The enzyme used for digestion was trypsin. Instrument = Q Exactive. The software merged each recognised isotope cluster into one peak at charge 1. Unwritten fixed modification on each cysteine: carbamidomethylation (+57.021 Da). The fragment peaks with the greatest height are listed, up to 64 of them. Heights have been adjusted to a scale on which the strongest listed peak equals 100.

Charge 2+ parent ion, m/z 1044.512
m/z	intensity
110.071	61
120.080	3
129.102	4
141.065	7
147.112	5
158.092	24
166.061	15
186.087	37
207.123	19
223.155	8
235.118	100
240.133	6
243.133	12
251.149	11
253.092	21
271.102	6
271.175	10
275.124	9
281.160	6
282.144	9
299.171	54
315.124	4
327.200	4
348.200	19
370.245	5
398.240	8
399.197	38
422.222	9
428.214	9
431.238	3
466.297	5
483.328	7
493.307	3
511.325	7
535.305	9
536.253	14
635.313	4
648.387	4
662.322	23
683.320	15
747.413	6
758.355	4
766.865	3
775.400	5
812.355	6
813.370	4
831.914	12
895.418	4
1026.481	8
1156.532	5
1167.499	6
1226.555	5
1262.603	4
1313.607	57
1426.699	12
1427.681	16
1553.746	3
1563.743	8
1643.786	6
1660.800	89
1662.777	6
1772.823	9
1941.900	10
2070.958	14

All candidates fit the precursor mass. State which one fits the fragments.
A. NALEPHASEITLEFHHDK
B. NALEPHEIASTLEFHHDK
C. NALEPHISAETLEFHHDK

C, namely NALEPHISAETLEFHHDK.

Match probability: 99%
Annotation: y1 at 147.112, y3 at 399.197, y4 at 536.253, y5 at 683.320, y6 at 812.355, y8 at 1026.481, y11 at 1313.607, y12 at 1426.699, y13 at 1563.743, y14 at 1660.800, y15 2+ at 895.418, b2 at 186.087, b3 at 299.171, b4 at 428.214, b6 at 662.322, b7 at 775.400, b17 at 1941.900, y1-H2O at 129.102, y14-NH3 at 1643.786, y15-NH3 at 1772.823, b3-H2O at 281.160, b3-NH3 at 282.144, a2 at 158.092, a3 at 271.175, a7 at 747.413, internal-PH-CO at 207.123, internal-HI-CO at 223.155, internal-PH at 235.118, internal-LE at 243.133, internal-HI at 251.149, internal-HD at 253.092, internal-HH at 275.124, internal-PHI at 348.200, internal-PHISAE at 635.313, imm H at 110.071, imm F at 120.080